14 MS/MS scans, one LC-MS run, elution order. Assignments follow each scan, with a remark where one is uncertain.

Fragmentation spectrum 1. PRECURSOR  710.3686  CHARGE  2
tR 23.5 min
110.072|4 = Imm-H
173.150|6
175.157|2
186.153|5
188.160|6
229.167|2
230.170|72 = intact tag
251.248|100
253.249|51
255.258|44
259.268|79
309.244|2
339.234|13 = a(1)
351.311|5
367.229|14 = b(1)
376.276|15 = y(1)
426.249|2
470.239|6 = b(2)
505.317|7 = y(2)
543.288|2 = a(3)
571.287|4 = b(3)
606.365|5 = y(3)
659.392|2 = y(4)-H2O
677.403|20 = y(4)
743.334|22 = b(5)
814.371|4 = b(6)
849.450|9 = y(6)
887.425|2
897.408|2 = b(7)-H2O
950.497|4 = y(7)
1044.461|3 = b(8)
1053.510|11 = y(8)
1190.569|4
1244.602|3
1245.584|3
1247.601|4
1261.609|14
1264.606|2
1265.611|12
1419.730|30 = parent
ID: [+229.1629]-HCTGDATEK[+229.1629]
Chance of being right: 90%
Source protein: Uncharacterized protein (KIW84_040763, A0A9D5AKI1)
Taxon: Pisum sativum
Measured neutral mass: 1418.723 Da

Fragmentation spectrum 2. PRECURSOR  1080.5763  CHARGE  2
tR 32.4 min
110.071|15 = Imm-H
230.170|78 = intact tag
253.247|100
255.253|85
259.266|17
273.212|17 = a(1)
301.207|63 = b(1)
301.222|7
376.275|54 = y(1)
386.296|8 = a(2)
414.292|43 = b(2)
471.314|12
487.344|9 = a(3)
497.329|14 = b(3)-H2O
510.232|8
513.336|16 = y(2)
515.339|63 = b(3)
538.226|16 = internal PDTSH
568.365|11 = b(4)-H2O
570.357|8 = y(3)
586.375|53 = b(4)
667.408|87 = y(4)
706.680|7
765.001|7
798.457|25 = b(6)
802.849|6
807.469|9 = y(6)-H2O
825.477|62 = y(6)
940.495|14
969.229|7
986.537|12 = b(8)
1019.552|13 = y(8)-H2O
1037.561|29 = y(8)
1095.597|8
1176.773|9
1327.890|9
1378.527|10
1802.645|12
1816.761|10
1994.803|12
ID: [TMT6plex]-ALTAPDTSHPN[Deamidated]GTPGHK[TMT6plex]
Chance of being right: 90%
Mods: a TMT 6/10/11-plex tag on the N-terminus, deamidation on N11 and a TMT 6/10/11-plex tag on K17
Elemental formula: C88[13C]8H152N24[15N]2O30
Intensity explained: 67%
Source protein: Peroxygenase (KIW84_063752, A0A9D4W9R0)
Taxon: Pisum sativum
Measured neutral mass: 2159.138 Da
Stretches of unproven order: P5-D6, T7-S8, P10-N11, G12-T13

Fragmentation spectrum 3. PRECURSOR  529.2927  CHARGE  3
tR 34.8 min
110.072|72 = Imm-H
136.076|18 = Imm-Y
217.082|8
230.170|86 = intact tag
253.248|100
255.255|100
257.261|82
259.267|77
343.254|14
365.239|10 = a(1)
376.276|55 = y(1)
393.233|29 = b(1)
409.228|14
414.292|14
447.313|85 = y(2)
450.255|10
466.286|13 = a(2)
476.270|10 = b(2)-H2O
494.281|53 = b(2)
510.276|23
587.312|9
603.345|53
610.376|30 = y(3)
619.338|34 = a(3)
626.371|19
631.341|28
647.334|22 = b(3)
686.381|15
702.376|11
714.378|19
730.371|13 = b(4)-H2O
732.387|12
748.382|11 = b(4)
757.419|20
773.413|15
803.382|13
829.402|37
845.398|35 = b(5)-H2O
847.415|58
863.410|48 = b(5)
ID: [TMT6plex]-YTH[Oxidation]TDIYAK[TMT6plex]
Chance of being right: 70%
Measured neutral mass: 1584.856 Da

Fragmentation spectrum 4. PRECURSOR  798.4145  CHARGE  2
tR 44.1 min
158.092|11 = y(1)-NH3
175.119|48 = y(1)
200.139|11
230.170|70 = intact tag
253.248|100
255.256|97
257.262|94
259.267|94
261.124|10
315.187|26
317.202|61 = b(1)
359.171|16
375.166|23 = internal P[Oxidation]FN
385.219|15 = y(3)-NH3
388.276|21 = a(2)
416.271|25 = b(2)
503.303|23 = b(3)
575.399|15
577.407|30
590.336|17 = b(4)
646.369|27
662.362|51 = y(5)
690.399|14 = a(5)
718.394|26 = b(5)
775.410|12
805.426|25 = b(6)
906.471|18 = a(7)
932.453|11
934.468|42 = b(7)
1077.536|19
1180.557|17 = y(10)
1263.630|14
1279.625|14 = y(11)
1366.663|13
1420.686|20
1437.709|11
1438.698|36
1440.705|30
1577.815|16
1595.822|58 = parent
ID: [TMT6plex]-SVSSQSEP[Oxidation]FNLR
Chance of being right: 75%
Measured neutral mass: 1594.814 Da

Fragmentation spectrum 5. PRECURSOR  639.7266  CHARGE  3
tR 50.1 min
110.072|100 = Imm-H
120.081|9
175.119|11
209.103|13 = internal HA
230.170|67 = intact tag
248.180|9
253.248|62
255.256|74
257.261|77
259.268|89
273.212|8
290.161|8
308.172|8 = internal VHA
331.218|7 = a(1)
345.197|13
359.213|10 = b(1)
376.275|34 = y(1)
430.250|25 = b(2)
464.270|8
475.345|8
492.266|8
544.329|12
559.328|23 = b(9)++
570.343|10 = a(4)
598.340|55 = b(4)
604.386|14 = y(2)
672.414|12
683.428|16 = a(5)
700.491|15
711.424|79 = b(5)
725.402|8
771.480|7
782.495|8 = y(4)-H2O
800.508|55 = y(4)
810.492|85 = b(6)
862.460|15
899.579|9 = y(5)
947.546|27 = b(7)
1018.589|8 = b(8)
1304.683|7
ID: [TMT6plex]-EAPAIVHAVPVK[Succinyl]K[TMT6plex]
Chance of being right: 90%
Mods: a TMT 6/10/11-plex tag on the N-terminus, succinylation on K12 and a TMT 6/10/11-plex tag on K13
Elemental formula: C83[13C]8H151N19[15N]2O23
Intensity explained: 59%
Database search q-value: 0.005
Source protein: Cupin type-1 domain-containing protein (KIW84_024656, A0A9D5BCZ9)
Taxon: Pisum sativum
Measured neutral mass: 1916.158 Da
Stretches of unproven order: P3-A4, P10-V11

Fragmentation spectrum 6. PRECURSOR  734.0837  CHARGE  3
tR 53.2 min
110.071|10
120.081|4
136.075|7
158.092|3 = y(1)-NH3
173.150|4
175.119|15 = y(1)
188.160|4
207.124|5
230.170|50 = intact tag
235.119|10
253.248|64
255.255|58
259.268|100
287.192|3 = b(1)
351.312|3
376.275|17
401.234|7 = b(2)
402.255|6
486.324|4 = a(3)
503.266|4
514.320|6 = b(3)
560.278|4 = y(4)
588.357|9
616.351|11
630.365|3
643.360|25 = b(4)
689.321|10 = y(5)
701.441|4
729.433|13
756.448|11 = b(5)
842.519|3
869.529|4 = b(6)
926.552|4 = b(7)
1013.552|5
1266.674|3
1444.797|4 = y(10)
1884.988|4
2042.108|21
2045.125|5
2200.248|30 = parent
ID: [TMT6plex]-GNLELLGLK[TMT6plex]N[Deamidated]EQQER
Chance of being right: 98%
Mods: a TMT 6/10/11-plex tag on the N-terminus, a TMT 6/10/11-plex tag on K9 and deamidation on N10
Elemental formula: C89[13C]8H164N24[15N]2O31
Intensity explained: 32%
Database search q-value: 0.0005
Measured neutral mass: 2199.229 Da
Stretches of unproven order: L8-N10, Q12-E14

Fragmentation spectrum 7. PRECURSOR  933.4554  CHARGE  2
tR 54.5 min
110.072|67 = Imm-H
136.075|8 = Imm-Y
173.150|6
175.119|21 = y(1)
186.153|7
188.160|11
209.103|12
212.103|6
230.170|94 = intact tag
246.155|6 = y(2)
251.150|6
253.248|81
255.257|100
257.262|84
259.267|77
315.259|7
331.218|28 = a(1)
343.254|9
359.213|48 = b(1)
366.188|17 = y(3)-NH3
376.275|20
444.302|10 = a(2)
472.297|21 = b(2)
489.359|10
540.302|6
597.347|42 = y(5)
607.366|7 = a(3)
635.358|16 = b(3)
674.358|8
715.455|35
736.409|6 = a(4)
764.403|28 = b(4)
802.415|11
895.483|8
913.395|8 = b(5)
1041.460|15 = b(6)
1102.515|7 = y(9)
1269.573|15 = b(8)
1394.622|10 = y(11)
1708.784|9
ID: [+229.1629]-ELYEC[+45.9877]QLDTIHAR
Chance of being right: 90%
Measured neutral mass: 1864.896 Da

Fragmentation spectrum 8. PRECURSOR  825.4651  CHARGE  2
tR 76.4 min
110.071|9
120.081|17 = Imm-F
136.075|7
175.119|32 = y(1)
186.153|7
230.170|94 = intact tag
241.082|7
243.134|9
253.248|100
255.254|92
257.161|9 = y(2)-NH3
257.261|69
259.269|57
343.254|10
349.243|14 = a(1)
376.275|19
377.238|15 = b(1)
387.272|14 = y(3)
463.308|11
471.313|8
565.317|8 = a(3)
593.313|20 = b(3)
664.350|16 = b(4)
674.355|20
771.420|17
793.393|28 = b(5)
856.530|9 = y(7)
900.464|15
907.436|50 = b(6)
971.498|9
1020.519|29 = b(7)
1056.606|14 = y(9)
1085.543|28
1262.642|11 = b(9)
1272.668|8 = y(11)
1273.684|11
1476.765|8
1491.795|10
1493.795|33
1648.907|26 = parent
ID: [TMT6plex]-FSEAENLLEIVR via the M+1 peak
Chance of being right: 99%
Mods: a TMT 6/10/11-plex tag on the N-terminus
Elemental formula: C71[13C]4H122N17[15N]O23
Intensity explained: 43%
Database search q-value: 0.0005
Source protein: Uncharacterized protein (KIW84_074098, A0A9D4VSV0)
Taxon: Pisum sativum
Measured neutral mass: 1648.916 Da (M+1 peak)
Stretches of unproven order: S2-E3, L8-E9, I10-V11

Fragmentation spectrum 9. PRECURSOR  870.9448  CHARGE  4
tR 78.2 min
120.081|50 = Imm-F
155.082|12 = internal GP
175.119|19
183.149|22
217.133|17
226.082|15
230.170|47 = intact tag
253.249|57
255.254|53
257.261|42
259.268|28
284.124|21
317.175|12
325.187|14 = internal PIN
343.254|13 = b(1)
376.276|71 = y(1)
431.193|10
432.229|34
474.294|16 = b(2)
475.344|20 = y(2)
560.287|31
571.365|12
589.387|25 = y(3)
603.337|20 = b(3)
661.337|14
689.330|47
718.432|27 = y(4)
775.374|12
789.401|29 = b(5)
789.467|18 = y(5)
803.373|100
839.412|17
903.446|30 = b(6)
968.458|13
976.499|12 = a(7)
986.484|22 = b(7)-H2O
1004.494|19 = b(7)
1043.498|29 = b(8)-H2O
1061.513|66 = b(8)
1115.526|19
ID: [TMT6plex]-LMEGENTGPINIGNP[Oxidation]GEFTMTELAENVK[TMT6plex] via the M+1 peak
Chance of being right: 60%
Alternative assignments: [TMT6plex]-LMEGENTGPINIGNPGEFTM[Oxidation]TELAENVK[TMT6plex] via the M+1 peak (25%)
The site of the modification is ambiguous.
Source protein: UDP-glucuronate decarboxylase (KIW84_057832, A0A9D4X711)
Taxon: Pisum sativum
Measured neutral mass: 3479.750 Da (M+1 peak)

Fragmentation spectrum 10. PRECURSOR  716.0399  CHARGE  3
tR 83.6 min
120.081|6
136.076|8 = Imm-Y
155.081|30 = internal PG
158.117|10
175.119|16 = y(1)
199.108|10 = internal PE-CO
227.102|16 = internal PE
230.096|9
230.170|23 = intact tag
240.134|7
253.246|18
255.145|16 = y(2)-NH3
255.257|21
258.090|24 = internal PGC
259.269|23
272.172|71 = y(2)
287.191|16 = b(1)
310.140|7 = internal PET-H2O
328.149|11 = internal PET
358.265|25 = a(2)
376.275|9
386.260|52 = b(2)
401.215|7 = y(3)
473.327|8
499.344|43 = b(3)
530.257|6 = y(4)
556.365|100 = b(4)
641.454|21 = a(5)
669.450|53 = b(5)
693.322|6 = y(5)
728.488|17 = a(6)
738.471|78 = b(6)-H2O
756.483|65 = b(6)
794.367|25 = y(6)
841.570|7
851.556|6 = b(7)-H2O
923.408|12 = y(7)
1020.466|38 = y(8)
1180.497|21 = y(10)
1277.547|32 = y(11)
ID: [+229.1629]-GVLGLSLPGCPETYEEPR
Chance of being right: 90%
Measured neutral mass: 2145.098 Da

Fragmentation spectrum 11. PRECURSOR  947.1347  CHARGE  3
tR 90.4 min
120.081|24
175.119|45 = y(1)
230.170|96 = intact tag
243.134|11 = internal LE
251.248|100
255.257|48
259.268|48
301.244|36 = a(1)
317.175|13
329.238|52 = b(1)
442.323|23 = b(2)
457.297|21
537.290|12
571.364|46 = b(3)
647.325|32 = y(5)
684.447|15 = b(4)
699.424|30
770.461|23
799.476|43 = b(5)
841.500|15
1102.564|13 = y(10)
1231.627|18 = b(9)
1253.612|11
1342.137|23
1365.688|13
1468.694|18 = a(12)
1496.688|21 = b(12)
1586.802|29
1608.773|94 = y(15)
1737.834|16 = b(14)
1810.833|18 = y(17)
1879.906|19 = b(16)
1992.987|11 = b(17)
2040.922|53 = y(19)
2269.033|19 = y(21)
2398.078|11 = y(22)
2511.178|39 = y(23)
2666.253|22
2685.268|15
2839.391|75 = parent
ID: [TMT6plex]-VLELDTESDGGEIQAALAEWTGQR plus a sodium ion in place of a proton (+21.982 Da), site not determined
Chance of being right: 90%
Source protein: Glutaredoxin (KIW84_053388, A0A9D5AG68)
Taxon: Pisum sativum
Measured neutral mass: 2838.382 Da

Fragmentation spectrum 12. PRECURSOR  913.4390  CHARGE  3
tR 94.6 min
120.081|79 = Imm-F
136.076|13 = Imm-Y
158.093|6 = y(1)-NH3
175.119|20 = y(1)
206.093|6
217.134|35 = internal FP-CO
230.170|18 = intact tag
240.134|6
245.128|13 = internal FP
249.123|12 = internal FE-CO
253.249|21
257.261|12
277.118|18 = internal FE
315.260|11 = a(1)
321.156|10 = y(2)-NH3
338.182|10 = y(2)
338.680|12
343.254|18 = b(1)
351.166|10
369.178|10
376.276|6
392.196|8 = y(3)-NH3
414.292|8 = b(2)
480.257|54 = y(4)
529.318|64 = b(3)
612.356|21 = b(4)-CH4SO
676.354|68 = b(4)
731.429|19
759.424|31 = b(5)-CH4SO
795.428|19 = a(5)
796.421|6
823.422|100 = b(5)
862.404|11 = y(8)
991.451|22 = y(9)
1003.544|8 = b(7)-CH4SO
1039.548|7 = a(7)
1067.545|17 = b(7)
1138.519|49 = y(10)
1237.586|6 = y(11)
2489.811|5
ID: [TMT6plex]-IADM[Oxidation]FPFFEGTVFEN[Ammonia-loss]GIDAAYR
Chance of being right: 70%
Measured neutral mass: 2737.295 Da

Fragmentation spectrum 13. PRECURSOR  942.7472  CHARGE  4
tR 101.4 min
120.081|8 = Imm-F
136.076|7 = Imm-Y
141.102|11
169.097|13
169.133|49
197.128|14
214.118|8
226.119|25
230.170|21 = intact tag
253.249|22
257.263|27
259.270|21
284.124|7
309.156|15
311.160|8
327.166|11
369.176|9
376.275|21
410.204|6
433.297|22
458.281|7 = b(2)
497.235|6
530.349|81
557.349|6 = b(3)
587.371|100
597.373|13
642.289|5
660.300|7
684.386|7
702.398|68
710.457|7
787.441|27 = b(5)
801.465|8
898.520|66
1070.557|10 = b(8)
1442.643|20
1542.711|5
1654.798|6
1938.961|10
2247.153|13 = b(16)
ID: [TMT6plex]-VEVTEPADFTVK[TMT6plex]EDNNLSLIEYELVN[Deamidated]VVE via the M+1 peak
Chance of being right: 30%
Alternative assignments: [TMT6plex]-VEVTEPADFTVK[TMT6plex]EDNNLSLIEYELVNVVE via the M+2 peak (15%); [TMT6plex]-VEVTEPADFTVK[TMT6plex]EDN[Deamidated]NLSLIEYELVNVVE via the M+1 peak (5%); [TMT6plex]-VEVTEPADFTVK[TMT6plex]EDNN[Deamidated]LSLIEYELVNVVE via the M+1 peak (5%)
Either deamidation, or the instrument picked a heavier isotope.
Measured neutral mass: 3766.960 Da (M+1 peak)

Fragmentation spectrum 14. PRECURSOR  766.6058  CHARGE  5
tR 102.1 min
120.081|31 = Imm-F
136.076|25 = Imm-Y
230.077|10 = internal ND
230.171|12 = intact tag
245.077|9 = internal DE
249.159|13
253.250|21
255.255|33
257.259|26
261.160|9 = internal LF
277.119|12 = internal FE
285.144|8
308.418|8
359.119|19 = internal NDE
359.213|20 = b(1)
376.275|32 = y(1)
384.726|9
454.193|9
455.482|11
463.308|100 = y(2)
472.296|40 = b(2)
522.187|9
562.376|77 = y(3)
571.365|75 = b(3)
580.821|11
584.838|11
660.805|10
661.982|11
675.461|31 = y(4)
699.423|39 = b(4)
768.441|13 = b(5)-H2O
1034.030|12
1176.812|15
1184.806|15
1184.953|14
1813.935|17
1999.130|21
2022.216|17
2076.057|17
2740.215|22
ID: [TMT6plex]-EIVQSTTNDEETLFEALYLNDELQQLVSK[TMT6plex] via the M+1 peak
Chance of being right: 85%
Mods: a TMT 6/10/11-plex tag on the N-terminus and a TMT 6/10/11-plex tag on K29
Elemental formula: C163[13C]8H273N37[15N]2O59
Intensity explained: 62%
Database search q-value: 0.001
Source protein: TOM1-like protein 2 (KIW84_032041, A0A9D5B1P8)
Taxon: Pisum sativum
Measured neutral mass: 3827.993 Da (M+1 peak)
Stretches of unproven order: S5-Q25

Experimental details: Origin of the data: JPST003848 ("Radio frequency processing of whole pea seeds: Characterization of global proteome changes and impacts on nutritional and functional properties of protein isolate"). The sample analysed here came from Lathyrus oleraceus subsp. oleraceus. The sample: material: seed protein isolate. Protease used: trypsin. Data acquired on Q Exactive.